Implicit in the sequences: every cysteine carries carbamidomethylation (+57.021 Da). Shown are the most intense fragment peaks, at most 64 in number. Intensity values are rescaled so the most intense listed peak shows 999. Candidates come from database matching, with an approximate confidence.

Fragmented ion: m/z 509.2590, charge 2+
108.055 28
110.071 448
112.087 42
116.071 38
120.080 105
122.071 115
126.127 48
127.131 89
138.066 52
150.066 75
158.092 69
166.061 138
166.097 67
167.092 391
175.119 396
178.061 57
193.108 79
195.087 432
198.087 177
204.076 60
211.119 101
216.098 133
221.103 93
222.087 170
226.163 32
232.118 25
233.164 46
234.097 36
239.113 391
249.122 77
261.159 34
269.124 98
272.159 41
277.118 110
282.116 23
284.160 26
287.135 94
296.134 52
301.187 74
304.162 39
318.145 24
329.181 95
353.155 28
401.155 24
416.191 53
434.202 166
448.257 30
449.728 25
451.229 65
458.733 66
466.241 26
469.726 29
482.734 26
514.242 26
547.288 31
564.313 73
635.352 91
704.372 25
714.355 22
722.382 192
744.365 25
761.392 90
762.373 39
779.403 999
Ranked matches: {"THGSALFER": 0.99}
Modified residues: none
Formula: C44H68N14O14
Calculated mass: 1016.5039 Da
Cleavages seen: 8 of 8
Protein's organism: Actinosynnema pretiosum
Peaks accounted for: 110.071 -> imm(H) | 112.087 -> imm(R-NH3) | 120.080 -> imm(F) | 158.092 -> y1-NH3 | 167.092 -> int. HG-CO | 175.119 -> y1 | 195.087 -> int. HG | 198.087 -> int. GSA-H2O | 211.119 -> a2 | 216.098 -> int. GSA | 221.103 -> b2-H2O | 233.164 -> int. LF-CO | 239.113 -> b2 | 249.122 -> int. FE-CO | 261.159 -> int. LF | 272.159 -> int. SAL | 277.118 -> int. FE | 282.116 -> int. HGS | 287.135 -> y2-NH3 | 296.134 -> b3 | 304.162 -> y2 | 329.181 -> int. GSAL | 353.155 -> int. HGSA | 434.202 -> y3-NH3 | 449.728 -> y8-H2O^2 | 451.229 -> y3 | 458.733 -> y8^2 | 547.288 -> y4-NH3 | 564.313 -> y4 | 635.352 -> y5 | 704.372 -> y6-H2O | 714.355 -> b7 | 722.382 -> y6 | 761.392 -> y7-H2O | 762.373 -> y7-NH3 | 779.403 -> y7

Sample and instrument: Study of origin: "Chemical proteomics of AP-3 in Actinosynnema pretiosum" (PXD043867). The material is from Actinosynnema pretiosum. Mycelial lysate incubated with probe, UV 365 nm crosslinking, click to biotin-azide, streptavidin enrichment, on-bead trypsin digestion, TMT 126 (dead-YNE) / 127 (QG-YNE) labelling; nanoLC PepMap C18, Orbitrap Fusion Lumos. Proteins were subjected to digestion with trypsin. MS2 spectra: HCD, acquired on Orbitrap Fusion Lumos.